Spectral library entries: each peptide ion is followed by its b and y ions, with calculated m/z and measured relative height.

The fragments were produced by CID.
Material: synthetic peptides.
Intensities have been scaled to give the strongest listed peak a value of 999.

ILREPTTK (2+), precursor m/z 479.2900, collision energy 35
```
147.11 = 190 = y1
227.18 = 95 = b2
248.16 = 238 = y2
349.21 = 48 = y3
355.71 = 48 = b6(2+)
366.21 = 143 = y6(2+)
383.28 = 190 = b3
406.24 = 95 = b7(2+)
422.75 = 380 = y7(2+)
446.26 = 761 = y4
512.32 = 999 = b4
575.30 = 95 = y5
609.37 = 95 = b5
710.42 = 428 = b6
731.40 = 285 = y6
811.47 = 714 = b7
844.49 = 95 = y7
```

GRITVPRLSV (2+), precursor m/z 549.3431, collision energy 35
```
205.12 = 105 = y2
214.13 = 158 = b2
390.75 = 631 = b7(2+)
428.26 = 53 = b4
447.29 = 158 = b8(2+)
490.80 = 473 = b9(2+)
520.83 = 105 = y9(2+)
527.33 = 999 = b5
571.36 = 683 = y5
670.42 = 210 = y6
771.47 = 526 = y7
884.56 = 631 = y8
```

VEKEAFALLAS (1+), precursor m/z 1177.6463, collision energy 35
```
557.29 = 10 = b5
704.36 = 50 = b6
775.40 = 80 = b7
888.48 = 290 = b8
949.54 = 30 = y9
1001.57 = 779 = b9
1072.60 = 999 = b10
```

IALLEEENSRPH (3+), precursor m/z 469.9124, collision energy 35
```
185.13 = 90 = b2
253.13 = 40 = y2
298.21 = 40 = b3
370.18 = 10 = y6(2+)
409.23 = 80 = y3
411.30 = 30 = b4
434.70 = 50 = y7(2+)
499.22 = 100 = y8(2+)
555.76 = 140 = y9(2+)
610.31 = 10 = y5
612.30 = 999 = y10(2+)
647.82 = 130 = y11(2+)
```

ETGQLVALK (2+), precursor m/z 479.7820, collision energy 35
```
147.11 = 110 = y1
231.10 = 20 = b2
260.20 = 150 = y2
331.23 = 999 = y3
364.74 = 50 = y7(2+)
430.30 = 360 = y4
543.39 = 440 = y5
628.33 = 30 = b6
671.45 = 10 = y6
728.47 = 120 = y7
812.45 = 30 = b8
```

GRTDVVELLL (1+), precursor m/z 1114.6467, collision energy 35
```
358.27 = 43 = y3
430.20 = 473 = b4
529.27 = 161 = b5
628.34 = 161 = b6
757.38 = 999 = b7
870.47 = 505 = b8
983.55 = 859 = b9
1057.63 = 21 = y9
```

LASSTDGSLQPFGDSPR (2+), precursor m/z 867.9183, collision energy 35
```
272.17 = 10 = y2
359.20 = 60 = y3
474.23 = 10 = y4
531.25 = 70 = y5
575.27 = 30 = b6
678.32 = 20 = y6
688.83 = 10 = y13(2+)
719.32 = 10 = b8
775.37 = 999 = y7
811.38 = 10 = y16(2+)
832.40 = 50 = b9
903.43 = 230 = y8
960.46 = 230 = b10
1016.52 = 90 = y9
1103.55 = 40 = y10
1160.57 = 120 = y11
1204.58 = 30 = b12
1275.60 = 60 = y12
1376.64 = 50 = y13
1463.68 = 20 = y14
```